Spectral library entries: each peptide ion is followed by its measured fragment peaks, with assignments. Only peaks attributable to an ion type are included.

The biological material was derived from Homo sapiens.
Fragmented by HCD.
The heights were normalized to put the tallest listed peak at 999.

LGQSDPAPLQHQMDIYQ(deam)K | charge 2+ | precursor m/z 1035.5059
101.072 491 imm. Q
110.072 258 imm. H
129.103 351 y1-H2O+
130.086 260 y1-NH3+
136.076 176 imm. Y
147.114 409 y1+
169.097 230 int(PA)
258.146 224 y2-H2O+
276.157 227 y2+
299.173 292 b3+
388.146 105 int(GQSD)
439.221 572 y3+
483.220 248 b5-H2O+
501.233 620 b5+
552.305 411 y4+
667.335 208 y5+
669.318 378 b7+
701.346 474 y11++
749.354 662 b8-NH3+
785.390 999 y13++
798.378 202 y6+
1026.988 311 precursor-NH3++
1063.492 368 y8+
1401.685 746 y11+
1569.776 624 y13+
Match confidence: 0.99